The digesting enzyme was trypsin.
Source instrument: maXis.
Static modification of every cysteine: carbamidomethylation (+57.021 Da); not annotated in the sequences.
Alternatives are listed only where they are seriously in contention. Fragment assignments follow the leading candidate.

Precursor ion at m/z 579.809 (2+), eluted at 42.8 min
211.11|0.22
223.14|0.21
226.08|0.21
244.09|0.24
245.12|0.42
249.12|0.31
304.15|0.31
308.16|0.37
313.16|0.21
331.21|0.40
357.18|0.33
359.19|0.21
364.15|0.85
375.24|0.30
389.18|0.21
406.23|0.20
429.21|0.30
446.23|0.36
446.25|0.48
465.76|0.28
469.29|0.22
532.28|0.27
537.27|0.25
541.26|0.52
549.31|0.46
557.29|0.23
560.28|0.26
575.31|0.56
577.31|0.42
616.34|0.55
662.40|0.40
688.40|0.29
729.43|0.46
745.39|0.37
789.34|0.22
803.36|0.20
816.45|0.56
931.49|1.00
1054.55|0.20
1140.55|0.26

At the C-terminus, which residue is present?
Arginine [R].

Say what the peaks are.
375.24 = y3, 575.31 = y5, 688.40 = y6, 816.45 = y7, 931.49 = y8, 245.12 = y2-17, 211.11 = b2-17, 357.18 = int. LDQ

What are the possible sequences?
{"NLDQLEALSR": "high"}
Probably co-isolated: AKVEEMDWEGIDGVR (3+), giving 331.21 = y3, 446.23 = y4, 557.29 = b5, 616.34 = y6, 803.36 = b7